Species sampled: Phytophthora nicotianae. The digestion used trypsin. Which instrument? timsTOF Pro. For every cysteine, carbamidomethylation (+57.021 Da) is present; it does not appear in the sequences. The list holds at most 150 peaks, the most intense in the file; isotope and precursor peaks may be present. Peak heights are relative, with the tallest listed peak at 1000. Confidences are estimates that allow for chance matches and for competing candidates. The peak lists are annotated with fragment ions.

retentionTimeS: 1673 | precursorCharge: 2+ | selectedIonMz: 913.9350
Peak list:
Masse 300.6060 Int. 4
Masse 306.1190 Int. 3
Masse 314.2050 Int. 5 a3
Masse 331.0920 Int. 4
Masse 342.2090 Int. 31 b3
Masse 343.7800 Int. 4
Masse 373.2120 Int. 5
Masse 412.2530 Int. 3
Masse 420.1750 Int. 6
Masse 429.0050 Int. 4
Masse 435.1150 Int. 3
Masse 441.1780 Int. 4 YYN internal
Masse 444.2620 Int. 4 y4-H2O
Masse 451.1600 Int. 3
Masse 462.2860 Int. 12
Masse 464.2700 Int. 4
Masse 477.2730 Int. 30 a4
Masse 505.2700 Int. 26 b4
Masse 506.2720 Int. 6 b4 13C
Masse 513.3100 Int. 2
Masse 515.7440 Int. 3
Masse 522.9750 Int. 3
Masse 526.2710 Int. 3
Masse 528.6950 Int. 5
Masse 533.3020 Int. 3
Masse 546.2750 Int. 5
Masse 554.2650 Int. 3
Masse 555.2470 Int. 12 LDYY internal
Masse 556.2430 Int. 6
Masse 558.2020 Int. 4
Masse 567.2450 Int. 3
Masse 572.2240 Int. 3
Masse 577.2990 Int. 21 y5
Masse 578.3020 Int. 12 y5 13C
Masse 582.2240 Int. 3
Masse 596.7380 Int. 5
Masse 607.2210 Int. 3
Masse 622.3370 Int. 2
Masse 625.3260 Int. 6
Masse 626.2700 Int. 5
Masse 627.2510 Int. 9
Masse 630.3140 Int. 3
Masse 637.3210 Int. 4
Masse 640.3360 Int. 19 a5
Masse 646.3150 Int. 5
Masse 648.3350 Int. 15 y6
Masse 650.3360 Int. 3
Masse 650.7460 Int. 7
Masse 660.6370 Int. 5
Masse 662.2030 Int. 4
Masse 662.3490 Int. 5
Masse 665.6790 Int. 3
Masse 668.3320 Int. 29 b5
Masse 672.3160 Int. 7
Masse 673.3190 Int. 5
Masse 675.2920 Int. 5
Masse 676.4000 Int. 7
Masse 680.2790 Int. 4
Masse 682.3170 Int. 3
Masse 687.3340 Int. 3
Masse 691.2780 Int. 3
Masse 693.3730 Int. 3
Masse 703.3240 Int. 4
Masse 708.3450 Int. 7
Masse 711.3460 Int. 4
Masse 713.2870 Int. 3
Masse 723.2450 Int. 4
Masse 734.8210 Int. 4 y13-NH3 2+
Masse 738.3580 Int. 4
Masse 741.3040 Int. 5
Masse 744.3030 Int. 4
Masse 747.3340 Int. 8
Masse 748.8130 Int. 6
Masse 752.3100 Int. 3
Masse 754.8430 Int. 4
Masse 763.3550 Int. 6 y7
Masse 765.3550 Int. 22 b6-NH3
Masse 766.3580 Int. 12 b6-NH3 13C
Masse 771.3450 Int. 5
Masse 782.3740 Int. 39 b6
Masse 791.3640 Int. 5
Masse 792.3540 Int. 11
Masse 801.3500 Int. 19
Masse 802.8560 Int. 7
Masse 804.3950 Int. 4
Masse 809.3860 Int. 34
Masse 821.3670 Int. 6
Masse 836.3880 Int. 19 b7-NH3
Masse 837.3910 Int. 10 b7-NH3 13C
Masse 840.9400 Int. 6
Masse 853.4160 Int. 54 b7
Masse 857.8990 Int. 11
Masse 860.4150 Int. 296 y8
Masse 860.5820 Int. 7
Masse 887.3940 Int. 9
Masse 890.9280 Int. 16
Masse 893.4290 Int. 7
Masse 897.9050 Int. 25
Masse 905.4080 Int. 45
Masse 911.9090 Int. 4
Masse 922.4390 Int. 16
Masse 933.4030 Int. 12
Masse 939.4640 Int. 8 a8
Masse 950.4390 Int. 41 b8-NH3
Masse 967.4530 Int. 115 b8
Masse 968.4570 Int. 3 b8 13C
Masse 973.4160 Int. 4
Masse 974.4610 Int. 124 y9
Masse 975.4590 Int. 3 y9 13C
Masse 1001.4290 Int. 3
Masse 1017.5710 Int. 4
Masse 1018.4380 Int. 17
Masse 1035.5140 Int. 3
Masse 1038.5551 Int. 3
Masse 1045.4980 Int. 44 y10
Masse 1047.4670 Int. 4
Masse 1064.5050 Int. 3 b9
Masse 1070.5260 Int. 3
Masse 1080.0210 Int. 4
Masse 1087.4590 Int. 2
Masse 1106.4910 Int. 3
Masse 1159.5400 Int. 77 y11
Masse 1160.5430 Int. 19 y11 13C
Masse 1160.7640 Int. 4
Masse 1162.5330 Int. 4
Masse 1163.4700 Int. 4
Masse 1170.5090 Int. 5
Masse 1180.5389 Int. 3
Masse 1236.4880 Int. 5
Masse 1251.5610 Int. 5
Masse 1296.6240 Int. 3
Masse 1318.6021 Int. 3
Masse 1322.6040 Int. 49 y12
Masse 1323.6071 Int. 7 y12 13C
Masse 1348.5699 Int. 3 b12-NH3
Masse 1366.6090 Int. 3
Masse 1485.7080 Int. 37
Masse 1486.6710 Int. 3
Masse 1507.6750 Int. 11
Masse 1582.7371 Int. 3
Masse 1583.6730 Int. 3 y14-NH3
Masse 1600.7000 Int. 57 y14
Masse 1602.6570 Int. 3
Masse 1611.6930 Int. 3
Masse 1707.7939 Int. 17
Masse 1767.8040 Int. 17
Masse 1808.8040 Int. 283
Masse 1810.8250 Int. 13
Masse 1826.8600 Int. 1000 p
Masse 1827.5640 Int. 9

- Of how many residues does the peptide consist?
  It has 16 residues.

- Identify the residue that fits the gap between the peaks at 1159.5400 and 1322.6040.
  Subtraction gives 163.0640, which matches the residue mass of tyrosine (Y) (163.0633).

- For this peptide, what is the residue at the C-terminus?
  It is arginine (R).

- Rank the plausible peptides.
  {"LLDYYNANPDADSLSR": "almost certain, 99%"}

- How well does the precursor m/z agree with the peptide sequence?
  Compared with the calculated m/z (913.9314), the error amounts to +3.9 ppm.

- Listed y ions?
  y5, y6, y7, y8, y9, y10, y11, y12 and y14.

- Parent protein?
  Vesicle-associated membrane protein 7B (AM587_10016607, W2P8L6), residues 113 to 128 (not unique: other genes encoding it, 1).